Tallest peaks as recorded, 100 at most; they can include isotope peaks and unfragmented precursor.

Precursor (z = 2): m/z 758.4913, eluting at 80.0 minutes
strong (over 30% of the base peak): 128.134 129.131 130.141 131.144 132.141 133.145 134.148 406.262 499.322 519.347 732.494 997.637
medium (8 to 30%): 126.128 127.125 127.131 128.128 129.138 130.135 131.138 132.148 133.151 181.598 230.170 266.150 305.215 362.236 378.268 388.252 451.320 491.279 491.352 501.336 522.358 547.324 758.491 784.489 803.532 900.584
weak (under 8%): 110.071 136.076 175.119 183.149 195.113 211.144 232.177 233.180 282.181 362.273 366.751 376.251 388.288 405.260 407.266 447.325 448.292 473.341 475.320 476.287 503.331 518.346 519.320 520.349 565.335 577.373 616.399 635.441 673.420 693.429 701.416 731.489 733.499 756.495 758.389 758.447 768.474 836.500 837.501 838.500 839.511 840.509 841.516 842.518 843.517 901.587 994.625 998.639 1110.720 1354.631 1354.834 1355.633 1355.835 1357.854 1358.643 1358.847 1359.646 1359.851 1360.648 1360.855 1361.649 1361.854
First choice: (tmtpro)-TIPPAPLAK(tmtpro) (prob. 0.99)
PTMs: a TMTpro tag on the N-terminus and a TMTpro tag on K9 | Chemical formula: C59[13C]14H124N12[15N]4O17 | Calculated monoisotopic mass: 1514.9681 Da | Mass error: -0.1 ppm | Precursor neutral mass: 1514.968 Da | Specificity: one end was not made by the enzyme
Matched peaks: 126.13 = reporter ion | 127.13 = reporter ion | 127.13 = reporter ion | 128.13 = reporter ion | 128.13 = reporter ion | 129.13 = reporter ion | 129.14 = reporter ion | 130.14 = reporter ion | 130.14 = reporter ion | 131.14 = reporter ion | 131.14 = reporter ion | 132.14 = reporter ion | 132.15 = reporter ion | 133.15 = reporter ion | 133.15 = reporter ion | 134.15 = reporter ion | 183.15 = IP-CO internal | 195.11 = PP internal | 211.14 = IP internal | 266.15 = PPA internal | 282.18 = APL internal | 305.22 = intact tag | 366.75 = y4^2 | 378.27 = a1 | 406.26 = b1 | 407.27 = b1 isotope | 451.32 = y1 | 476.29 = PPAPL internal | 491.35 = a2 | 499.32 = y7^2 | 501.34 = b2-H2O | 519.35 = b2 | 520.35 = b2 isotope | 522.36 = y2 | 547.32 = PPAPLA internal | 616.40 = b3 | 635.44 = y3 | 732.49 = y4 | 733.50 = y4 isotope | 756.50 = a5 | 758.49 = parent^2 | 784.49 = b5 | 803.53 = y5 | 900.58 = y6 | 901.59 = y6 isotope | 994.63 = b7 | 997.64 = y7 | 998.64 = y7 isotope | 1110.72 = y8

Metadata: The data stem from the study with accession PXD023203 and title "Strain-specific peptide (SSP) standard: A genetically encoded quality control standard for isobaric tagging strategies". Species sampled: Mus musculus. Recorded for this sample: material: liver; mixed channels: liver from 8 mouse strains (129S1/SvImJ, A/J, C57BL/6J, CAST/EiJ, NOD/ShiLtJ, NZO/HlLtJ, PWK/PhJ, WSB/EiJ). Digestion: trypsin. Instrument and fragmentation method: Orbitrap Eclipse, HCD.